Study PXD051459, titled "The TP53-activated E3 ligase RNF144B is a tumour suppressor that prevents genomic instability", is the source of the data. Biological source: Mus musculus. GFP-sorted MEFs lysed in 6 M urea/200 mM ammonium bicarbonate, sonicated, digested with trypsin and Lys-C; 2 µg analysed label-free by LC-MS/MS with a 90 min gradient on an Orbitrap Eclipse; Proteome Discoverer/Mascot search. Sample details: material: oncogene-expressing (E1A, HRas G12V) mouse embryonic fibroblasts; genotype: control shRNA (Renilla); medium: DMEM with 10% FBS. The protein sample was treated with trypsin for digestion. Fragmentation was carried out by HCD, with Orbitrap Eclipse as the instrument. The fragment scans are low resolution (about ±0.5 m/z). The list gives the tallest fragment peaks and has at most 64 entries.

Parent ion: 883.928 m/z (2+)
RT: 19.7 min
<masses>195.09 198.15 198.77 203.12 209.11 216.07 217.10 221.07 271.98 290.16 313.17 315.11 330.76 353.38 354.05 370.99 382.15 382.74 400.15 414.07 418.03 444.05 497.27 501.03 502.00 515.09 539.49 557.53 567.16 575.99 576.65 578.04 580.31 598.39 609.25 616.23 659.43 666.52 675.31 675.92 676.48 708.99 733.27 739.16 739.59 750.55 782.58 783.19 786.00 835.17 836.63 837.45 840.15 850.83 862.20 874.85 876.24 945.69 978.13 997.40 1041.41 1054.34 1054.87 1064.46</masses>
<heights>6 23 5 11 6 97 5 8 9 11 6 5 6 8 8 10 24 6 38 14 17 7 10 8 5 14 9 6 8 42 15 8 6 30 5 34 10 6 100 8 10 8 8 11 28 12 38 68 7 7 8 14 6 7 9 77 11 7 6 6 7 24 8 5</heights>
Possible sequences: {"SDSKPTPGC(+57.02)SGPGPAPVR": 0.99}
Modified residues: carbamidomethylation on C9 | Intensity explained: 55% | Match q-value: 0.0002 | Precursor neutral mass: 1765.841 Da | Residues the ladder does not order: S1-D2, G11-G13, P14-A15, P16-R18
Matched peaks:
mz,ion
203.12,b2
271.98,b3-18
290.16,b3
354.05,y3-17
370.99,y3
400.15,b4-18
418.03,b4
497.27,b5-18
515.09,b5
539.49,y5
575.99,y12^2
598.39,b6-18
616.23,b6
675.31,y14^2 or y7-18
733.27,y8-17
739.59,y15^2
750.55,y8
783.19,y16^2
837.45,y9
874.85,parent-18^2
997.40,y10
1054.34,y11